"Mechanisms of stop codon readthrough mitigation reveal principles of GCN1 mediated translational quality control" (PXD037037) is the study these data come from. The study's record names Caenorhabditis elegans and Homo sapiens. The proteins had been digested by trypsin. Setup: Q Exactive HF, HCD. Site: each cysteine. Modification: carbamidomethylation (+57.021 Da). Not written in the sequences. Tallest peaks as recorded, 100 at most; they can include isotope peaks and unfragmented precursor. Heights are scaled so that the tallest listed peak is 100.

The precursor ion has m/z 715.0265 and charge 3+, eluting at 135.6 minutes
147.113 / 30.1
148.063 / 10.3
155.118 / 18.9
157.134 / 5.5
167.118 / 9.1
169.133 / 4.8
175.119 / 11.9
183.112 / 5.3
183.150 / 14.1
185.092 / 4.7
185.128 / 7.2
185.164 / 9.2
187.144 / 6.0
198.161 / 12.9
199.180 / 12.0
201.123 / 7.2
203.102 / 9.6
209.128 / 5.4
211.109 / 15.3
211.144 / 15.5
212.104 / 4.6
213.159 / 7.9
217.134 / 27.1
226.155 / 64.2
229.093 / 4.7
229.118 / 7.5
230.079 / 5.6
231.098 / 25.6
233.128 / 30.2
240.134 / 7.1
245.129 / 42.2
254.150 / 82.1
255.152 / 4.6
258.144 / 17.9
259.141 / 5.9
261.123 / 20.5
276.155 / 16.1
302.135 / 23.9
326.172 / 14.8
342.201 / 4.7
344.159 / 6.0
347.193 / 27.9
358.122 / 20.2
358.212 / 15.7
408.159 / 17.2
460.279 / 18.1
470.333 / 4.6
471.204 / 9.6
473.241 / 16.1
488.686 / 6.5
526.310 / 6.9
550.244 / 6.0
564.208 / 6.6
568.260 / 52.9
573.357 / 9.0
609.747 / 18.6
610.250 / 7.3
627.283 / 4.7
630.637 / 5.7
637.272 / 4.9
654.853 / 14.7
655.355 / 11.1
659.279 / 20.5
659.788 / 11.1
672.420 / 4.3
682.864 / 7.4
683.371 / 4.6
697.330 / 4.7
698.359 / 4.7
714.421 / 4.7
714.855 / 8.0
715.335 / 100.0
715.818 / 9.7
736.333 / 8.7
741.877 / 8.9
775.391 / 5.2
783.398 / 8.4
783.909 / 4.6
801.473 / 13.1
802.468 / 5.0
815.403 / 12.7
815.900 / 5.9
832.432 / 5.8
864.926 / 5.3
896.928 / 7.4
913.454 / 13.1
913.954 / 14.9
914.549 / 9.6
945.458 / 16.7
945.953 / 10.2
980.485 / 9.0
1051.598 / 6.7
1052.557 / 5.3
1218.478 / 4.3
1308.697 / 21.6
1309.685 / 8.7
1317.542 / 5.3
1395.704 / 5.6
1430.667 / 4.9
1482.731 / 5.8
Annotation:
147.113  y1 +K
276.155  y2 +E
347.193  y3 +A
460.279  y4 +L
573.357  y5 +I
672.420  y6 +V
801.473  y7 +E
914.549  y8 +I
1051.598  y9 +H
526.310  y9^2
1308.697  y11 +PC
654.853  y11^2
1395.704  y12 +S
698.359  y12^2
1482.731  y13 +S
741.877  y13^2
815.403  y14^2 +M[+15.9949]
896.928  y15^2 +Y
945.458  y16^2 +P
630.637  y16^3
254.150  b2 +[+26.0157]-IN
736.333  b12^2
258.144  y2-H2O
783.398  y14-CH4SO^2
913.454  y16-CH4SO^2
226.155  a2
342.201  int(IEV)
408.159  int(PYM[+15.9949])
637.272  int(PCHIE)
255.152  b2 isotope
655.355  y11^2 isotope
815.900  y14^2 isotope
913.954  y16-CH4SO^2 isotope
945.953  y16^2 isotope
Candidate: [+26.0157]-INPYM[+15.9949]SSPCHIEVILAEK, probable
PTMs: an acetaldehyde adduct on the N-terminus and oxidation on M5
Monoisotopic mass: 2142.0489 Da
Precursor mass error: +4.1 ppm
Matched intensity: 38%
Cleavages seen: 15 of 17
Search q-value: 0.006
Protein match: Large ribosomal subunit protein uL22 (rpl-17, Q9BL19)
Residues whose order the peaks leave open: I1-N2, P8-C9